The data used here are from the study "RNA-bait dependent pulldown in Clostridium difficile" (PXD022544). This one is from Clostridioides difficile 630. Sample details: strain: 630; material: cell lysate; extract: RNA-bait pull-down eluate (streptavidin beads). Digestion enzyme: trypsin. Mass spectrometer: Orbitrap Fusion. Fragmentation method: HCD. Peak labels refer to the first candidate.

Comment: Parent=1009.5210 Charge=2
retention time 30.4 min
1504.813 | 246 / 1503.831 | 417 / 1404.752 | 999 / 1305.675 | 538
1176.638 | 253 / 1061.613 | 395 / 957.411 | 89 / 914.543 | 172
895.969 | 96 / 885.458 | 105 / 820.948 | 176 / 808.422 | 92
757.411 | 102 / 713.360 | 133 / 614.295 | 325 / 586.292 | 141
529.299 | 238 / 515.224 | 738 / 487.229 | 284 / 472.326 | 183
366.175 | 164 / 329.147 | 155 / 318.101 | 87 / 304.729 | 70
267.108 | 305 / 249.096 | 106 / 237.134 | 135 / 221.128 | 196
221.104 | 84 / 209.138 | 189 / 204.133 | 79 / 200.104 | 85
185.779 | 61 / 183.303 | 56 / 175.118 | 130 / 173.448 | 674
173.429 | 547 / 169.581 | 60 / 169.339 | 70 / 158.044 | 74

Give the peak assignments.
175.118  y1+
209.138  internal HV-CO
221.128  a2+
237.134  internal HV
249.096  internal EH-H2O
267.108  internal EH
366.175  internal EHV
472.326  y4+
487.229  a4+
515.224  b4+
614.295  b5+
713.360  b6+
820.948  y14++
885.458  y15++
914.543  y8+
1061.613  y9+
1176.638  y10+
1305.675  y11+
1404.752  y12+
1503.831  y13+

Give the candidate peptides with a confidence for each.
TFEHVVEDFKNAEILAR, 99%

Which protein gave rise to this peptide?
Ribonuclease R (rnr, Q185A2), residues 387 to 403.

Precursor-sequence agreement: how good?
Taking 1009.5207 as the calculated m/z, the error equals +0.3 ppm.

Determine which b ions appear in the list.
b4, b5 and b6.